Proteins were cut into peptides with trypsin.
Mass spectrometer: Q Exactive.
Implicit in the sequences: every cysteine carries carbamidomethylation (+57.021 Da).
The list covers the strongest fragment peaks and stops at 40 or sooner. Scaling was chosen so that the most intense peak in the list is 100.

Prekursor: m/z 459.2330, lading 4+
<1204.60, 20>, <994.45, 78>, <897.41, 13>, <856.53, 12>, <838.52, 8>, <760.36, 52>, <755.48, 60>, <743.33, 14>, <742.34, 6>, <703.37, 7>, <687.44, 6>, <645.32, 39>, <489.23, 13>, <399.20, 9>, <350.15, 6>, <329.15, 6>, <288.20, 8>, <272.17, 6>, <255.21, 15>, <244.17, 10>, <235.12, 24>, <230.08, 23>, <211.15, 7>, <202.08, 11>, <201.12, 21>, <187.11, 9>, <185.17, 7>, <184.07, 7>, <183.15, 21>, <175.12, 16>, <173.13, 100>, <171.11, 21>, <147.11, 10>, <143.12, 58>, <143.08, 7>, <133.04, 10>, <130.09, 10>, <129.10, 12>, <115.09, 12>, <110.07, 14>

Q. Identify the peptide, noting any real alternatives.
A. SINDVTPIPHN[Deamidated]GCRPR [0.98]

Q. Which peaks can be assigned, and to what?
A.
- 173.13: a2
- 760.36: y6
- 645.32: y5
- 235.12: PH internal
- 230.08: ND internal
- 201.12: b2
- 183.15: PI-CO internal
- 1204.60: y10
- 175.12: y1
- 743.33: y6-NH3
- 110.07: immonium H
- 897.41: y7
- 489.23: y8-NH3 2+
- 202.08: ND-CO internal
- 133.04: immonium C(cam)
- 211.15: PI internal
- 350.15: PHN[Deamidated] internal
- 272.17: y2
- 329.15: NDV internal

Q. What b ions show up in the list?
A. b2.